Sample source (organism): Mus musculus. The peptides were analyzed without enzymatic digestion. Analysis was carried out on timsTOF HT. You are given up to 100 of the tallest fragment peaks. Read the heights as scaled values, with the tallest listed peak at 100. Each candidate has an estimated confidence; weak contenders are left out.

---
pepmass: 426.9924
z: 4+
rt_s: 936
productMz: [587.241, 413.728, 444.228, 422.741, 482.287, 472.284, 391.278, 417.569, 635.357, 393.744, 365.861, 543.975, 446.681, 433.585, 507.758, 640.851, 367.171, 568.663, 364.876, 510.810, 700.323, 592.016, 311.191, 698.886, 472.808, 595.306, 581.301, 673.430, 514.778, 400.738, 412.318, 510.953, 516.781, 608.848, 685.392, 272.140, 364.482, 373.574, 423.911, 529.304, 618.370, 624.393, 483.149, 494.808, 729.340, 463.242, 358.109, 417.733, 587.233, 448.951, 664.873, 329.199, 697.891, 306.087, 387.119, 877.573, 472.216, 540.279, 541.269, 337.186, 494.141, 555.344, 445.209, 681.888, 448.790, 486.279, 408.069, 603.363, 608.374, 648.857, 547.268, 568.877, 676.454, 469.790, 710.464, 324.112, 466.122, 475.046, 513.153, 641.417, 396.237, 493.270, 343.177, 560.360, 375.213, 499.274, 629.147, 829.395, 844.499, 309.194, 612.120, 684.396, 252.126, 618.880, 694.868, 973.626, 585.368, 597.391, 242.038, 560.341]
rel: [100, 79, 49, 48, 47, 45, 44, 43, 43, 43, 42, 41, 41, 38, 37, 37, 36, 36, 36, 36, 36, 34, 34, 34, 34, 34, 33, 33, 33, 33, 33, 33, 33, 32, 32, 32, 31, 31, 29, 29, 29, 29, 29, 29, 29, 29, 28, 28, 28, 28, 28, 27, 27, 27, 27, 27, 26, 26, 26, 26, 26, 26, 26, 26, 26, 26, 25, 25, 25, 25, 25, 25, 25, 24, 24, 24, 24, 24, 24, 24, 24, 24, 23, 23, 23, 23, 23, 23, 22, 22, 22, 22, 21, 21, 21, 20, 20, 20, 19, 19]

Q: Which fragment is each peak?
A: 877.573: y7, 373.574: y9^3 +LQ, 681.888: y11^2 +ED, 272.140: b2 +RD, 343.177: b3 +A, 472.216: b4 +E, 587.241: b5 +D, 700.323: b6 +L, 648.857: b11^2, 494.808: y8-17^2, 608.374: y10-18^2, 608.848: y10-17^2, 422.741: prec-17^4

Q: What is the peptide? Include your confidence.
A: RDAEDLQKRLAVYK [0.98]

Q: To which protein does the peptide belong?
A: Apolipoprotein E (Apoe, P08226), residues 160 to 173.

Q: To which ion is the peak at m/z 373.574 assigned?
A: You are looking at y9^3 at m/z 373.574, which corresponds to the last 9 residues (LQKRLAVYK), charge 3+.

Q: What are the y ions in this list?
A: y7, y9 and y11.